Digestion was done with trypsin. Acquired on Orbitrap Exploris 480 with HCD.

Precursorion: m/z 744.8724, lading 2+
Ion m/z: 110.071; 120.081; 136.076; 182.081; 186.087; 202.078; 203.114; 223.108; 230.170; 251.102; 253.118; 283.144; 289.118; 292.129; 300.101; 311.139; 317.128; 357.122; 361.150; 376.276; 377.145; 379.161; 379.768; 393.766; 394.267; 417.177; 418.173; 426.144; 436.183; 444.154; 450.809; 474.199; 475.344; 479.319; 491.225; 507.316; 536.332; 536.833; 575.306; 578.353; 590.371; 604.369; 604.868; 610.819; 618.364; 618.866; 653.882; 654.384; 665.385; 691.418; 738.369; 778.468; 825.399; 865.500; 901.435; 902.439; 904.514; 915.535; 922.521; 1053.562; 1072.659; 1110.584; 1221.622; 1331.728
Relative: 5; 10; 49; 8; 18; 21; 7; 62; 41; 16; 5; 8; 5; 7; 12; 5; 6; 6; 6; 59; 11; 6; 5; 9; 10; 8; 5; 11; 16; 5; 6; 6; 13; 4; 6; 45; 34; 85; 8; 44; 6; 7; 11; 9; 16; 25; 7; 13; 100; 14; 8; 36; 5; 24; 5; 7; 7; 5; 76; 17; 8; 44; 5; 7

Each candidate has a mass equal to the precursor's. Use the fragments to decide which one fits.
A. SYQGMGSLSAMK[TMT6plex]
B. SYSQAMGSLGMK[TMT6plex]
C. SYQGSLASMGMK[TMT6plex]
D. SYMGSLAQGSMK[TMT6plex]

A = SYQGMGSLSAMK[TMT6plex]. In terms of matched b and y ions, the counts are 12 for A, 3 for B, 7 for C and 3 for D.

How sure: very strong, 99%
Assignments: 376.28: y(1)+; 507.32: y(2)+; 578.35: y(3)+; 665.39: y(4)+; 778.47: y(5)+; 865.50: y(6)+; 922.52: y(7)+; 1053.56: y(8)+; 1110.58: y(9)+; 251.10: b(2)+; 379.16: b(3)+; 436.18: b(4)+; 904.51: y(7)-H2O+; 1221.62: y(10)-NH3+; 610.82: y(10)-H2O++; 361.15: b(3)-H2O+; 418.17: b(4)-H2O+; 223.11: a(2)+; 186.09: int QG; 292.13: int YQ; 317.13: int QGM; 136.08: Y immonium; 230.17: cleaved tag